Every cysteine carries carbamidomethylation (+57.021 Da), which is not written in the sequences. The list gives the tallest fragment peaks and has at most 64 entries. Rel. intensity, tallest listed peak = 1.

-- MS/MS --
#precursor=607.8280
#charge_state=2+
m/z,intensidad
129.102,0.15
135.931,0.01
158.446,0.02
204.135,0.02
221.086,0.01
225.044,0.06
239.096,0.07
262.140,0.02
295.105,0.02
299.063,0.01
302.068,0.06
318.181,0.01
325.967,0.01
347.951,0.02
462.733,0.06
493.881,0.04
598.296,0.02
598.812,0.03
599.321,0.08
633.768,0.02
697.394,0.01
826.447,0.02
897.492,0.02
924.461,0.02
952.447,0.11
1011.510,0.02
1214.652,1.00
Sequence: IANRELEANGK
Confidence: strong
Modifications: none
Calculated mass: 1213.6415 Da
Precursor mass error: -0.0 ppm
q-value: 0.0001
Residues whose order the peaks leave open: I1-L6, G10-K11
Fragment assignments:
129.102	y1-H2O+
204.135	y2+
318.181	y3+
598.812	parent-H2O++
599.321	parent-NH3++
697.394	b6+
826.447	b7+
897.492	b8+
1011.510	b9+
1214.652	parent+

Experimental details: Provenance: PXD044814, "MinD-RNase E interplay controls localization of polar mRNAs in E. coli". The sample was prepared from Escherichia coli. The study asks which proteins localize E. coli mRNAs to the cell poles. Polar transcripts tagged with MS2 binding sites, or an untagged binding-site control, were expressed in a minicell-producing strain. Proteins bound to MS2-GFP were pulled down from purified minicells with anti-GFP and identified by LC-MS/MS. Sample conditions: strain: chi1488 (minicell-producing); material: minicells (cell poles); extract: anti-GFP pull-down of MS2-GFP-bound RNA, on-bead tryptic digest. Proteins were cut into peptides with trypsin. The mass spectrometer used for acquisition was Q Exactive Plus. These are deconvoluted peaks, so an ion of higher charge, the precursor included, can appear at its 1+ m/z.